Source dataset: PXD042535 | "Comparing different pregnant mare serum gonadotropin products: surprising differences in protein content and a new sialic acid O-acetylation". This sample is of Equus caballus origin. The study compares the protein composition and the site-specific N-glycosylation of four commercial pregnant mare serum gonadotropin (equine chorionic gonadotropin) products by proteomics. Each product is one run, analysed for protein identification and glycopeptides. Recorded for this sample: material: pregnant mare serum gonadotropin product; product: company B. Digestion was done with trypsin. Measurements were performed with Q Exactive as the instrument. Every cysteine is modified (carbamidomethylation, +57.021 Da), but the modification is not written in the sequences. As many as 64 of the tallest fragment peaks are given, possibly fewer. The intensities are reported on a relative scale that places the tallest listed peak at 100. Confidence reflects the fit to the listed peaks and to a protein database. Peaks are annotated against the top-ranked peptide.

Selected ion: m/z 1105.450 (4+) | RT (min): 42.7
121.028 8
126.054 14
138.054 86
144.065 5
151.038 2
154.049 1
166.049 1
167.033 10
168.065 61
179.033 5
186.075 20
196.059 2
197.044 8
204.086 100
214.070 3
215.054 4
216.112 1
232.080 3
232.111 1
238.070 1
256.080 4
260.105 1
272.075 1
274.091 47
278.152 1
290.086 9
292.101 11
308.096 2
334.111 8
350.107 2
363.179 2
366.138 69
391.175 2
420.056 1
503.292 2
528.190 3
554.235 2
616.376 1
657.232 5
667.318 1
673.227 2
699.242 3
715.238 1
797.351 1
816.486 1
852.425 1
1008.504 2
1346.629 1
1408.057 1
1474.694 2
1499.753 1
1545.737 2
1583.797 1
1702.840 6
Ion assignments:
503.292  y4+
616.376  y5+ +L
816.486  y7+ +SI
260.105  b2+ +CV
232.111  a2+
138.054  HexNAc fragment
144.065  HexNAc fragment
168.065  HexNAc-2H2O
186.075  HexNAc-H2O
204.086  HexNAc
274.091  NeuAc-H2O
290.086  NeuGc-H2O
292.101  NeuAc
308.096  NeuGc
366.138  HexHexNAc
528.190  Hex2HexNAc
657.232  HexHexNAcNeuAc
1499.753  Y0+
1702.840  Y1+
Peptide call: CVYN[Glycan:HexNAc6Hex5NeuAc2NeuGc1]FSILTVQR isolated at M+1 (probable)
Chemical formula: C178H285N27O99S
Calculated monoisotopic mass: 4416.7818 Da
From protein: Lipocalin/cytosolic fatty-acid binding domain-containing protein (LOC100050100, A0A9L0RPN5)
Taxon: Equus caballus
Observed mass: 4417.771 Da (M+1 peak)